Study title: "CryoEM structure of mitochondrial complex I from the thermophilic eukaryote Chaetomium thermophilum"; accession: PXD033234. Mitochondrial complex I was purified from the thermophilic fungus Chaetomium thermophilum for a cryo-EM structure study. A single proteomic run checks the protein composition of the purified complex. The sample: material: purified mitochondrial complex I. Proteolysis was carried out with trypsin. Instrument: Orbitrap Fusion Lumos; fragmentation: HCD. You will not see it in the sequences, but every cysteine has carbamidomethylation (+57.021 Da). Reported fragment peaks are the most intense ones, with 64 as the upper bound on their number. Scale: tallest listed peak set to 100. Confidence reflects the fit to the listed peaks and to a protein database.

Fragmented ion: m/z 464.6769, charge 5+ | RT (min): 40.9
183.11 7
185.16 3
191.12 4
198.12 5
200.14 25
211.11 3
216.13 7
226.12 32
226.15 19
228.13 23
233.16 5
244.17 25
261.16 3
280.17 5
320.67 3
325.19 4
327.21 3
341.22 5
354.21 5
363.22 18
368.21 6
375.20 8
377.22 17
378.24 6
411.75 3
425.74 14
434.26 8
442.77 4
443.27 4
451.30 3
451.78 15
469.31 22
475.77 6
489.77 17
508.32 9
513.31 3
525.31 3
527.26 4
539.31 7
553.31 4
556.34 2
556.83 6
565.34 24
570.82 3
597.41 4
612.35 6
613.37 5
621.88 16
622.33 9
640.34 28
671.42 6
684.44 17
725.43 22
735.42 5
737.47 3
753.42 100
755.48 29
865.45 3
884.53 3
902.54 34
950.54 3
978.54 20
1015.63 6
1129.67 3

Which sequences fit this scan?
LGRPESLPQVLNLFASKPKPK
Posterior probability: 99%

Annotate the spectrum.
198.12 (internal-PQ-CO), 200.14 (internal-QV-CO), 216.13 (internal-SK), 226.12 (internal-PQ), 226.15 (y2-H2O), 228.13 (internal-QV), 233.16 (internal-LF-CO), 244.17 (y2), 261.16 (internal-LF), 320.67 (b6(2+)), 325.19 (internal-PQV), 327.21 (b3), 341.22 (internal-QVL), 368.21 (b7-H2O(2+)), 375.20 (internal-NLF), 377.22 (b7(2+)), 378.24 (y7(2+)), 425.74 (b8(2+)), 442.77 (y8-H2O(2+)), 443.27 (y8-NH3(2+)), 451.30 (y4-H2O), 451.78 (y8(2+)), 469.31 (y4), 489.77 (b9(2+)), 508.32 (y9(2+)), 525.31 (a5), 539.31 (b10(2+)), 553.31 (b5), 556.34 (y10-H2O(2+)), 556.83 (y10-NH3(2+)), 565.34 (y10(2+)), 597.41 (y5), 612.35 (a6), 613.37 (y11-NH3(2+)), 621.88 (y11(2+)), 622.33 (b6-H2O), 640.34 (b6), 671.42 (y12(2+)), 684.44 (y6), 725.43 (a7), 735.42 (b7-H2O), 737.47 (y7-H2O), 753.42 (b7), 755.48 (y7), 884.53 (y8-H2O), 902.54 (y8), 950.54 (a9), 978.54 (b9), 1015.63 (y9), 1129.67 (y10)

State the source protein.
Uncharacterized protein (CTHT_0060050, G0SEX6, Chaetomium thermophilum), residues 199 to 219.

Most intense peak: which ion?
m/z 753.42 = b7; the first 7 residues (LGRPESL), charge 1+.

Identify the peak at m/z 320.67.
At m/z 320.67 the ion is b6(2+), which denotes the first 6 residues (LGRPES), charge 2+.

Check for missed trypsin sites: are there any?
No.